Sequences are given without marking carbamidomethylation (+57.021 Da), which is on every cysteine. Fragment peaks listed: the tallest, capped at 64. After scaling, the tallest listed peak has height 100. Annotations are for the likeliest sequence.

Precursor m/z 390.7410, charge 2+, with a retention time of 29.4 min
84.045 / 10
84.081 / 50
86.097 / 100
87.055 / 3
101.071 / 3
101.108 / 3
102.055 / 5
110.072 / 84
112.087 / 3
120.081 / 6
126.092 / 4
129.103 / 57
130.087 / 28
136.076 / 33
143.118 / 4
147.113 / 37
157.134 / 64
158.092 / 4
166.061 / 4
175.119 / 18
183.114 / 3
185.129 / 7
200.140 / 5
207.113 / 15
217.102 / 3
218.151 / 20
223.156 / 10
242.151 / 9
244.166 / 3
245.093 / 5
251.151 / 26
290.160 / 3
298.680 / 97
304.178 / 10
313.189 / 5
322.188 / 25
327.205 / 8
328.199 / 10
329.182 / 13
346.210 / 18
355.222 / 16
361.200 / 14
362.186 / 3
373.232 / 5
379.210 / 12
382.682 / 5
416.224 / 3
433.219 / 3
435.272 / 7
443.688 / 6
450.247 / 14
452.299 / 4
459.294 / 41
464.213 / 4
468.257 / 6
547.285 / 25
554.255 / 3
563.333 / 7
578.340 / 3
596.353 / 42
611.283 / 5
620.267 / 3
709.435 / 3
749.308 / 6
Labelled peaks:
ion	m/z
immonium Q-NH3	84.045
immonium K-NH3	84.081
immonium L/I	86.097
immonium Q	101.071
immonium K	101.108
immonium H	110.072
y_1-H2O	129.103
y_1-NH3	130.087
y_1	147.113
a_2	157.134
b_2	185.129
y_2-H2O	200.140
y_2	218.151
internal LH-CO	223.156
internal LQ	242.151
internal LH	251.151
y_5^2	298.680
b_3-H2O	304.178
internal LQA	313.189
b_3	322.188
y_3-H2O	328.199
y_3-NH3	329.182
y_3	346.210
y_6^2	355.222
internal HLQ	379.210
b_4	435.272
internal HLQA	450.247
y_4	459.294
b_5	563.333
y_5	596.353
y_6	709.435
Proposed peptides:
- ALHLQAK (high)
Modified residues: none | Molecular formula: C35H61N11O9 | Precursor mass error: +2.7 ppm | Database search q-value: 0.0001 | Observed mass: 779.467 Da | Residues whose order the peaks leave open: none

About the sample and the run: The sample material stems from Bombyx mori. The sample: material: whole animal; time: pupa, day 3 post-pupation; stage: pupa. Proteins were digested with trypsin. Note that the data were acquired on Orbitrap Exploris 480 with HCD fragmentation.